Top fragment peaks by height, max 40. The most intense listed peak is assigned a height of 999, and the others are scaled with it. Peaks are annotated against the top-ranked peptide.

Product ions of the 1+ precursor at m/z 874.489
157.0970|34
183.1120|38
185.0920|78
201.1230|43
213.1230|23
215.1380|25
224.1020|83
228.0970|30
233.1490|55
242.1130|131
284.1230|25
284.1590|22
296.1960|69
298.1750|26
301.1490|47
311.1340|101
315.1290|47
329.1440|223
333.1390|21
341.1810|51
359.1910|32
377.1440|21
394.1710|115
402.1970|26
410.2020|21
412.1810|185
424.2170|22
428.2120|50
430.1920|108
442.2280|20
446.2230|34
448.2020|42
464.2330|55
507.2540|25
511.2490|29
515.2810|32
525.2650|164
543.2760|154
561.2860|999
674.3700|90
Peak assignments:
561.2860	y6
329.1440	internal PSGS
543.2760	y6-H2O
242.1130	internal PSG
430.1920	internal PSGST
674.3700	y7
224.1020	internal PSG-H2O
185.0920	internal PS
464.2330	y5
233.1490	y2
201.1230	b2
157.0970	internal PS-CO
446.2230	y5-H2O
359.1910	y4-H2O
298.1750	internal IPS
215.1380	y2-H2O
333.1390	internal SGST
Shortlist:
1) VTIPSGSTL (98%)
Theoretical neutral mass: 873.4807 Da | Share of listed intensity explained: 65% | Bonds covered: 4 of 8 | Protein: Gasdermin-D (GSDMD, P57764) | Position in protein: 206-214 | Order not fixed by the main ion series: V1-T2, S5-S7, T8-L9

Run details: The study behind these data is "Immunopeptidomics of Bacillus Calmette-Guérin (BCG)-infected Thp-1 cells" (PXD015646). Sample conditions: organism: Homo sapiens infected with Mycobacterium bovis BCG; strain: THP-1; material: macrophage-like cells (PMA-differentiated); treatment: infection with BCG-GFP; extract: HLA class I-bound peptides (W6/32 immunoprecipitation); fraction: pooled even HPLC fractions. Take into account that no protease digestion was applied to these peptides. The peptides were measured on Orbitrap Fusion Lumos.